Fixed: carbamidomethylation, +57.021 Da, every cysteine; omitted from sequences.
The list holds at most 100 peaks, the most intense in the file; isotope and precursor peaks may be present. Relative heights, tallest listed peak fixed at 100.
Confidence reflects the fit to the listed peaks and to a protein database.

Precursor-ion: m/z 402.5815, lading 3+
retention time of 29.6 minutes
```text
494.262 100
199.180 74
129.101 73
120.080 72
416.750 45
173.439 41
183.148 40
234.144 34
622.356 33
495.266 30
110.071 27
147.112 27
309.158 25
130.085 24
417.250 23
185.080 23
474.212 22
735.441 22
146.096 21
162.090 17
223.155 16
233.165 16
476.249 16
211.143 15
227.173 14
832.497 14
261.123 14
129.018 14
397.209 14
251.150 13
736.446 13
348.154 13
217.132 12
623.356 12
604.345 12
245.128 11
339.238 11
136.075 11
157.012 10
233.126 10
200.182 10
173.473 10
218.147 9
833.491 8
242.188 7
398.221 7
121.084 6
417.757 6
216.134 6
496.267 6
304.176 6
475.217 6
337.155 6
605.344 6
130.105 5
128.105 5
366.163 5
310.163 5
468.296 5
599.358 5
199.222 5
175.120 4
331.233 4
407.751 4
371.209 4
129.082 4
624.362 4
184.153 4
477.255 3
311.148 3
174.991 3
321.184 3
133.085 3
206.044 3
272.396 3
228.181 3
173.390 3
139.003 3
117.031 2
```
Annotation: 147.112 [y1 +K], 234.144 [y2 +S], 397.209 [y3 +Y], 494.262 [y4 +P], 622.356 [y5 +K], 735.441 [y6 +L], 832.497 [y7 +P], 416.750 [y7(2+)], 227.173 [b2 +LI], 129.101 [y1-H2O], 130.085 [y1-NH3], 216.134 [y2-H2O], 476.249 [y4-H2O], 604.345 [y5-H2O], 407.751 [y7-H2O(2+)], 199.180 [a2], 183.148 [internal PL-CO], 211.143 [internal PL], 217.132 [internal FP-CO], 233.126 [internal PY-CO], 242.188 [internal LK], 245.128 [internal FP], 261.123 [internal PY], 339.238 [internal PLK], 348.154 [internal PYS], 599.358 [internal PLKPY], 120.080 [imm(F)], 136.075 [imm(Y)], 121.084 [imm(F) isotope], 130.105 [y1-H2O isotope], 184.153 [internal PL-CO isotope], 200.182 [a2 isotope], 417.250 [y7(2+) isotope], 477.255 [y4-H2O isotope], 495.266 [y4 isotope], 496.267 [y4 2nd isotope], 605.344 [y5-H2O isotope], 623.356 [y5 isotope], 624.362 [y5 2nd isotope], 736.446 [y6 isotope]
Best hit: LIFPLKPYSK
P(correct): 99%
Modifications: none | Calculated mass: 1204.7220 Da | Share of listed intensity explained: 70% | Backbone bonds with an ion: 8 of 9 | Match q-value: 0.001 | Protein: tRNA-specific 2-thiouridylase MnmA (trmU, D5REZ2) | Residues: 156-165 | Species: Fusobacterium nucleatum | Neutral mass: 1204.723 Da | Order taken from the database: none

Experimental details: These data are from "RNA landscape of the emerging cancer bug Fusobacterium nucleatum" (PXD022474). The biological source of the sample is Fusobacterium nucleatum subsp. nucleatum ATCC 23726. The digest was prepared with trypsin. Instrument: Orbitrap Fusion, HCD.